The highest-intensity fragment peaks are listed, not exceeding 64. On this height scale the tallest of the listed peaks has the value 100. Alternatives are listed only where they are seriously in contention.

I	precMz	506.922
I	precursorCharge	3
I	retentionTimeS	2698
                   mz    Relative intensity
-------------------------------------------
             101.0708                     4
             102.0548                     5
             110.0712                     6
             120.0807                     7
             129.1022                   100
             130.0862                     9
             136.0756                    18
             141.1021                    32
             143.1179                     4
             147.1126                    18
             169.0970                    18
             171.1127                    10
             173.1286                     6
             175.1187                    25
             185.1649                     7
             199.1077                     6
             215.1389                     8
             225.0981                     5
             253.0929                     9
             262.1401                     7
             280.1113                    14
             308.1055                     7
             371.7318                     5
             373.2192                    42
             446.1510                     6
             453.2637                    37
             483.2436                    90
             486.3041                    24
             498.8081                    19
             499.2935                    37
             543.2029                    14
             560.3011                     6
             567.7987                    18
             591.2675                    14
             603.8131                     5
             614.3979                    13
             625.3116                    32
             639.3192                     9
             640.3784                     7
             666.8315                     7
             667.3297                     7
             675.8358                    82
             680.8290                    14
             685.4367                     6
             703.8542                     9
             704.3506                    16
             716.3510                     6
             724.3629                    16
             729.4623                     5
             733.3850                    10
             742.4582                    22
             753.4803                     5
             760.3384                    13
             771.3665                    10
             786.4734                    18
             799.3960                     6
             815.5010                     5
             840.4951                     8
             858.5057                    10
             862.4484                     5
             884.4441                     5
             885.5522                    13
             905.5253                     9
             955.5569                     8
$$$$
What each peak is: y1 +R 175.1187; y3 +PT 373.2192; y4 +L 486.3041; y5 +K 614.3979; y6 +A 685.4367; y7 +G 742.4582; y7^2 371.7318; y8 +Y 905.5253; y8^2 453.2637; y10^2 +ND 567.7987; y11^2 +D 625.3116; y12^2 +T 675.8358; y13^2 +P 724.3629; y13^3 483.2436; b2 +AP 169.0970; y12-H2O^2 666.8315; a2 141.1021; int PT-CO 171.1127; int PT 199.1077; int TDND 446.1510; int PTDND 543.2029; imm(Y) 136.0756; y12-H2O^2+i 667.3297
Best match: APTDNDYGAKLPTR
Est. probability: 0.99
Calculated mass: 1517.7474 Da
Bond coverage: 11 of 13
Measured neutral mass: 1517.744 Da
Probable second peptide in the scan: REILQISR (2+), giving b5 640.3784; y6 729.4623; b7 840.4951; y7 858.5057

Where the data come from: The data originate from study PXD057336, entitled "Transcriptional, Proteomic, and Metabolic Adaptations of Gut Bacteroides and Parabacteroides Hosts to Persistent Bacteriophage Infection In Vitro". The enzyme used for digestion was trypsin. Fragmentation was carried out by HCD, with Orbitrap Exploris 480 as the instrument.